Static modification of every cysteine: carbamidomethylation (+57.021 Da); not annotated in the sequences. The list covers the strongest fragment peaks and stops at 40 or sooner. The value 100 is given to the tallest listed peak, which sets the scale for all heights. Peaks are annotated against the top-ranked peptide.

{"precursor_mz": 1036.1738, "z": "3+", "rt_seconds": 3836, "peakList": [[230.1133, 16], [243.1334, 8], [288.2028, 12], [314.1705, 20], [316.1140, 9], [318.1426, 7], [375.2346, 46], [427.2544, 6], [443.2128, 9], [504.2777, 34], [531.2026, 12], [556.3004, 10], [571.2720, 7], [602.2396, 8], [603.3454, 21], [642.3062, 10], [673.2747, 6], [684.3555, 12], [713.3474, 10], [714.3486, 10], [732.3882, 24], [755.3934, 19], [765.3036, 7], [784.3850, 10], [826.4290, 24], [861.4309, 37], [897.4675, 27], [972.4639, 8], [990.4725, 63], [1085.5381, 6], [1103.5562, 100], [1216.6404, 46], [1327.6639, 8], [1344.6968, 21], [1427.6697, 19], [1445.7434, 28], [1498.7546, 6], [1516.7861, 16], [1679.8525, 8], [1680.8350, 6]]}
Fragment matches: y(2) (288.2028), y(3) (375.2346), y(4) (504.2777), y(5) (603.3454), y(6) (732.3882), y(7) (861.4309), y(8) (990.4725), y(9) (1103.5562), y(10) (1216.6404), y(11) (1344.6968), y(12) (1445.7434), y(13) (1516.7861), y(14) (1679.8525), b(3) (314.1705), b(4) (427.2544), b(5) (556.3004), b(6) (684.3555), b(7) (755.3934), b(8) (826.4290), b(9) (897.4675), b(14) (1427.6697), y(8)-H2O (972.4639), y(9)-H2O (1085.5381), y(11)-NH3 (1327.6639), int TQ (230.1133), int EL (243.1334), int DEA (316.1140), int AELE (443.2128)
Sequence: IAELEQAAASQDEAYATQILEEEVESLR (0.99)
Modifications: none
Monoisotopic mass: 3105.4990 Da
Precursor mass error: +0.2 ppm
Matched intensity: 87%
Cleavages seen: 20 of 27
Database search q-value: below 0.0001
Residues the ladder does not order: I1-E3, S10-A14, L27-R28

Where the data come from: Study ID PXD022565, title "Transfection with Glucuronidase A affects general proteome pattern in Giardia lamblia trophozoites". Taxonomy: Giardia duodenalis assemblage B. The sample: strain: WBC6; material: trophozoites; genotype: wild type (untransfected); medium: modified TYI-S-33. Peptides were generated by digestion with trypsin. Note that the data were acquired on Q Exactive HF with HCD fragmentation.